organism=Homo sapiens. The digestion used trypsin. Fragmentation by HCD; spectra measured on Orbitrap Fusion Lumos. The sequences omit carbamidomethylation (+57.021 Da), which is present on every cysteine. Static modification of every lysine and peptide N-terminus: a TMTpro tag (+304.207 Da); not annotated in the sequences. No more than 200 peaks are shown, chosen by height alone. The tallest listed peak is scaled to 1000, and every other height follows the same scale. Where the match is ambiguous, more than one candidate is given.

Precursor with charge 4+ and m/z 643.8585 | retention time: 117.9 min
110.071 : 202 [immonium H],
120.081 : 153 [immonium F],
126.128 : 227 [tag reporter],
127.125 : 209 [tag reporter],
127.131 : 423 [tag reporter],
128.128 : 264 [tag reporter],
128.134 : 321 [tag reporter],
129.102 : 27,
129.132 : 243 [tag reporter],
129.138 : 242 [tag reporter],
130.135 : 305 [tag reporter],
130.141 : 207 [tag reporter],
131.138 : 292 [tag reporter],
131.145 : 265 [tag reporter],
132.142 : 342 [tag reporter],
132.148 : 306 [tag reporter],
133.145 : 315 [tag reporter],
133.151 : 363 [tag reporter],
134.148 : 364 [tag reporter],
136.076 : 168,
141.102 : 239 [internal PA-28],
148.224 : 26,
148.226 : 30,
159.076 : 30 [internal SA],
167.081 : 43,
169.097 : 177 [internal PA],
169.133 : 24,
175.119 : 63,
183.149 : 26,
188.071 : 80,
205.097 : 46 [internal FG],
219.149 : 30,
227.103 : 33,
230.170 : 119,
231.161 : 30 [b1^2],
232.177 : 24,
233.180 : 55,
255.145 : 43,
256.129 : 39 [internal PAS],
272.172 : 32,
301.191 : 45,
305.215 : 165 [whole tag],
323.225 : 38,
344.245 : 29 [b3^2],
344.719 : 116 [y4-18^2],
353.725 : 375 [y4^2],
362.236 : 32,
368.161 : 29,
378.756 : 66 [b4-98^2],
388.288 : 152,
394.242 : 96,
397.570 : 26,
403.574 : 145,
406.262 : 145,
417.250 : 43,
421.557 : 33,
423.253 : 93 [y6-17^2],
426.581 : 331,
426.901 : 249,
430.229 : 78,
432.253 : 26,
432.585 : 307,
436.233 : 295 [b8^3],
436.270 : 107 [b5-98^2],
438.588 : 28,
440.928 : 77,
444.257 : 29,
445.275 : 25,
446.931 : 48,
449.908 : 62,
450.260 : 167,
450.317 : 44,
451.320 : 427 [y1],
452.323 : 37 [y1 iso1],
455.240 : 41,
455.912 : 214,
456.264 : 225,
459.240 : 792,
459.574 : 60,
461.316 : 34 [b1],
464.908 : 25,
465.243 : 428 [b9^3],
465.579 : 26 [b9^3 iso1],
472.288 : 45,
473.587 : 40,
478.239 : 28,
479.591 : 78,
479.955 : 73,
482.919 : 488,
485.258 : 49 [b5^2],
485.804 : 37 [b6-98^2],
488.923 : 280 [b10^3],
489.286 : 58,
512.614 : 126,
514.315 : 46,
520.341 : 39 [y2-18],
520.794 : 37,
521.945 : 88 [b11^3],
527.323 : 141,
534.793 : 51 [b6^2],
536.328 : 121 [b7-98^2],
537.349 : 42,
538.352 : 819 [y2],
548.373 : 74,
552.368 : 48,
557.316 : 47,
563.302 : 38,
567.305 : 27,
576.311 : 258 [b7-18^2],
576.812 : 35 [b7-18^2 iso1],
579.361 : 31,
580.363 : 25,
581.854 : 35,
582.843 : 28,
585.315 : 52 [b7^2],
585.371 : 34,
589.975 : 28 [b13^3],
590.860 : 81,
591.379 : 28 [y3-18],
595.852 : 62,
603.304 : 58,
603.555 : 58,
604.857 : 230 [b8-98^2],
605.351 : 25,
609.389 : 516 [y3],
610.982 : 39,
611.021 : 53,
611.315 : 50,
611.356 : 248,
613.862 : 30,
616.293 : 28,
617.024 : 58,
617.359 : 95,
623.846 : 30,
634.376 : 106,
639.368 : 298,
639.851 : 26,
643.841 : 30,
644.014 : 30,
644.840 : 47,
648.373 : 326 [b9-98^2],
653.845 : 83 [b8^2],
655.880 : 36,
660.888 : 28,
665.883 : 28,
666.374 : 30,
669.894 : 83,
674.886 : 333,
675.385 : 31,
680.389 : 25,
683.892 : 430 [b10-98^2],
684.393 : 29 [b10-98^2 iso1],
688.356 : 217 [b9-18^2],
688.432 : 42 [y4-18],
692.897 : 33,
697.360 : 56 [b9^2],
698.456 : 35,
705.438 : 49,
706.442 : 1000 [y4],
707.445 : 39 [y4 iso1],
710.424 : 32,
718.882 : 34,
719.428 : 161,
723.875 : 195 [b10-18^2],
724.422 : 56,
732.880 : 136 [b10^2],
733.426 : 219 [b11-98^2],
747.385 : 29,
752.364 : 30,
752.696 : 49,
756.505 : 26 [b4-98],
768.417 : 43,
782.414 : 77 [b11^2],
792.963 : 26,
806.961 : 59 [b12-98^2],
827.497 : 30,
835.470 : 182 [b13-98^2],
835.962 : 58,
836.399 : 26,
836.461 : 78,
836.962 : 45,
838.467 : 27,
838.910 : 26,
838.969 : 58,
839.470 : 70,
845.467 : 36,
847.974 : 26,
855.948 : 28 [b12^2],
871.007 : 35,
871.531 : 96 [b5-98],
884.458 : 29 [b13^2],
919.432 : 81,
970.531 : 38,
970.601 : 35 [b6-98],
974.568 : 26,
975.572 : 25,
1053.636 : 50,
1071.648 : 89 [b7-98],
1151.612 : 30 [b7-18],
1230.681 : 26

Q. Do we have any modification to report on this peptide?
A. Affirmative: phosphorylation on S4.

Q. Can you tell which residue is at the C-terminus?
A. Lysine, K.

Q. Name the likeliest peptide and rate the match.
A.
#1 RILS(ph)DVTHSAVFGVPASK | secure